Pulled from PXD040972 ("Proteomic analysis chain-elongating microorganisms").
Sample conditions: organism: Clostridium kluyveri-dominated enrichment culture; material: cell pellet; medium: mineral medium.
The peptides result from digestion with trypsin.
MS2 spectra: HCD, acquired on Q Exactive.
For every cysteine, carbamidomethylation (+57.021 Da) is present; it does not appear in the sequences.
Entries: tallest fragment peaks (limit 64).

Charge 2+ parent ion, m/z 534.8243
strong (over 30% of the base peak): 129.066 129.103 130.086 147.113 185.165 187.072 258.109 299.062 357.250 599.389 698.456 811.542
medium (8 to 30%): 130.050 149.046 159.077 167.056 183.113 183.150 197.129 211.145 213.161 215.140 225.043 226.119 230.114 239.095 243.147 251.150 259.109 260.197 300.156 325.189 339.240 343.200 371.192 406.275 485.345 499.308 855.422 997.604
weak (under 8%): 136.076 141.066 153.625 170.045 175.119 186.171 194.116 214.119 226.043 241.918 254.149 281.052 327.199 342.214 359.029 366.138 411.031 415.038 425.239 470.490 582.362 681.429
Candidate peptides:
* AGEIVNKPIK (confidence 99%)
Molecular formula: C48H85N13O14 | Calculated mass: 1067.6339 Da | Mass error: +0.1 ppm | Matched intensity: 75% | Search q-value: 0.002 | Observed mass: 1067.634 Da
Peak identities:
- 147.113: y1
- 260.197: y2
- 357.250: y3
- 485.345: y4
- 599.389: y5
- 698.456: y6
- 811.542: y7
- 406.275: y7(2+)
- 997.604: y9
- 499.308: y9(2+)
- 129.066: b2
- 258.109: b3
- 371.192: b4
- 129.103: y1-H2O
- 130.086: y1-NH3
- 339.240: y3-H2O
- 582.362: y5-NH3
- 681.429: y6-NH3
- 230.114: a3
- 343.200: a4
- 159.077: internal-GE-CO
- 183.150: internal-PI-CO
- 185.165: internal-IV-CO
- 187.072: internal-GE
- 211.145: internal-PI
- 213.161: internal-IV
- 214.119: internal-VN
- 243.147: internal-NK
- 300.156: internal-GEI
- 342.214: internal-VNK
- 186.171: internal-IV-CO iso1